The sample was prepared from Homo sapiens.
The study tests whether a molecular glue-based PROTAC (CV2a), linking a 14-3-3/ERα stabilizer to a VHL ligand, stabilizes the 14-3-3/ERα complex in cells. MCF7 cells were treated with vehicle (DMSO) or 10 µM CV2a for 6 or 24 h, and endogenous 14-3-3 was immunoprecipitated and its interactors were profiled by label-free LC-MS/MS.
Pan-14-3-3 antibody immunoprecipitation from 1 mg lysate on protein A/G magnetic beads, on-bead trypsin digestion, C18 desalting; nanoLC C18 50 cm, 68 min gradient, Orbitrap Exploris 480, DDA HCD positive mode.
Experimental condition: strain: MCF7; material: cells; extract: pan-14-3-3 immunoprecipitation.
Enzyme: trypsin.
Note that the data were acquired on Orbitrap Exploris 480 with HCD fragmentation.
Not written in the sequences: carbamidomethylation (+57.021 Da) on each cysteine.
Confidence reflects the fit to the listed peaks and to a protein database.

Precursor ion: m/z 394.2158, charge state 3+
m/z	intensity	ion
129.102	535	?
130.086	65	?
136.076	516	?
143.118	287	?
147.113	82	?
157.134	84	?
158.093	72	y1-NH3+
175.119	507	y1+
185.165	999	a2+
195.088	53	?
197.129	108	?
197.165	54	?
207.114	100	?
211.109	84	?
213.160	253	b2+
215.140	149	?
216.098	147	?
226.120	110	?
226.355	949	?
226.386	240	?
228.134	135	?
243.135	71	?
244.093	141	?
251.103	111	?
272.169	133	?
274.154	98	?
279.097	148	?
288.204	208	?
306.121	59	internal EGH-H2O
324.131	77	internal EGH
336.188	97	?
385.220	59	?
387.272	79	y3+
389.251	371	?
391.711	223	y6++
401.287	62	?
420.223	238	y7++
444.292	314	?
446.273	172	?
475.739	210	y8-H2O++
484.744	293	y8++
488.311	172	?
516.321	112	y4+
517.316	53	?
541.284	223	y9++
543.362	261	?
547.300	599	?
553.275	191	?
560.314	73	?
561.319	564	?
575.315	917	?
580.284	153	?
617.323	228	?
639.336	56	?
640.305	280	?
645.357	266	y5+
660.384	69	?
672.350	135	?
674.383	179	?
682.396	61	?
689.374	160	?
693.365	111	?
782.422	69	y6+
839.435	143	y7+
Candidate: VLEGHEELVR (prob. 0.99)
Mods: none | Chemical formula: C51H85N15O17 | Theoretical neutral mass: 1179.6248 Da | Mass error: +0.7 ppm | Bonds covered: 8 of 9